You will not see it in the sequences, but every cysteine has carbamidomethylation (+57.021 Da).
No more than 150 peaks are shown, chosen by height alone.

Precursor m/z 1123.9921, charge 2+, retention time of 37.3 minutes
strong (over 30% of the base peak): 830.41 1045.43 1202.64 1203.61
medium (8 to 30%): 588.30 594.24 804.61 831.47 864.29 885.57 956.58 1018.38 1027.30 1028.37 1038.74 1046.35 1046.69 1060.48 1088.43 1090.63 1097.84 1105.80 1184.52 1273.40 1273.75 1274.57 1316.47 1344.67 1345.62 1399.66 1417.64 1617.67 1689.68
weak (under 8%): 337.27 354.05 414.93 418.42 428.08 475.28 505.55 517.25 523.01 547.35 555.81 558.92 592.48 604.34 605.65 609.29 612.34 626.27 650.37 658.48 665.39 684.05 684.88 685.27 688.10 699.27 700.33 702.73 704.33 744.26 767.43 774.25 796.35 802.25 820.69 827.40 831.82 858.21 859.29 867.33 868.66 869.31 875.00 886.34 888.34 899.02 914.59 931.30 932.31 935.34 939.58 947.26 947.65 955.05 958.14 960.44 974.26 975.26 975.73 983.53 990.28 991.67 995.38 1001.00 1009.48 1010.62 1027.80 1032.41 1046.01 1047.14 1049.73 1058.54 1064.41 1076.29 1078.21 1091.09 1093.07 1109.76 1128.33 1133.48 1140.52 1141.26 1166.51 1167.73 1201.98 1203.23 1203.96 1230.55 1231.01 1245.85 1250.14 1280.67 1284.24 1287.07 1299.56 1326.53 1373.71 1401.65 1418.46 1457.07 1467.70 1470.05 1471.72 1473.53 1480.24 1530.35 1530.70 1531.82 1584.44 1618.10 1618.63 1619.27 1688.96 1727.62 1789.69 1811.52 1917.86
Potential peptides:
1) EAEGATASGEAAP[Oxidation]ASTPADEAEAK 35%
2) another sequence or form 65%
Measured neutral mass: 2245.970 Da
Peak assignments:
547.35: y5
612.34: b7-H2O
699.27: b8-H2O
830.41: y8
831.47: y8+i
1018.38: y10
1045.43: b12
1140.52: b13-H2O
1184.52: y12-H2O
1202.64: y12
1273.75: y13
1316.47: b15
1344.67: y14
1345.62: y14+i
1399.66: b16-H2O
1417.64: b16
1418.46: b16+i
1530.70: y16
1531.82: y16+i
1617.67: y17
1917.86: y21

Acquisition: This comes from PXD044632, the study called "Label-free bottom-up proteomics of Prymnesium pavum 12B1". The sample is from Prymnesium parvum. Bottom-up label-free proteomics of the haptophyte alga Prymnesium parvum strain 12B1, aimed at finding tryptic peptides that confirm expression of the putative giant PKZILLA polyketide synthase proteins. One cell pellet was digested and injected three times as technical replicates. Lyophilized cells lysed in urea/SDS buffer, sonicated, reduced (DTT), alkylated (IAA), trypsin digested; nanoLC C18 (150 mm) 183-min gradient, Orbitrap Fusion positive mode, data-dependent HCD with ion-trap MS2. The sample: strain: 12B1; material: lyophilized cell pellet; extract: tryptic peptides (urea/SDS lysate). Protein cleavage by trypsin. Data were collected with CID fragmentation on Orbitrap Fusion. Low-resolution MS/MS; allow 0.5 m/z on fragment masses.